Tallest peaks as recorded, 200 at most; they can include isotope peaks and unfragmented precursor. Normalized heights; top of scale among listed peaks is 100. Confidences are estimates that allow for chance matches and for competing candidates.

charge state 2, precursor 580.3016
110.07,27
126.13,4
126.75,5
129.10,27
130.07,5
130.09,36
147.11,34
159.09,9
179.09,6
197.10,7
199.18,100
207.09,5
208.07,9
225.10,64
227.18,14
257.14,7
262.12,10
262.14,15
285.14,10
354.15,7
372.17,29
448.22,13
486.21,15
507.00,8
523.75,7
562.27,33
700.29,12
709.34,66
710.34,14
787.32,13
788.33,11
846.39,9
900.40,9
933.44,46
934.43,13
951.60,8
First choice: LLSHFNWDK
Match confidence: 0.99
Mods: none
Molecular formula: C55H78N14O14
Calculated monoisotopic mass: 1158.5822 Da
Explained intensity: 85%
Bonds covered: 8 of 8
Protein's organism: Homo sapiens
Observed mass: 1158.589 Da
Order not shown by the fragments: none
Marked peaks: {"199.18": "a2", "709.34": "y5", "225.10": "internal SH", "933.44": "y7", "130.09": "y1-NH3", "147.11": "y1", "562.27": "y4", "372.17": "internal SHF", "129.10": "y1-H2O", "110.07": "H immonium", "262.14": "y2", "486.21": "internal SHFN", "710.34": "y5 M+1", "227.18": "b2", "448.22": "y3", "934.43": "y7 M+1", "285.14": "internal HF", "846.39": "y6", "159.09": "W immonium", "257.14": "internal HF-CO", "197.10": "internal SH-CO", "523.75": "y8 2+", "207.09": "internal SH-H2O"}

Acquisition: The sample comes from Homo sapiens. The technique used to fragment the peptides was HCD.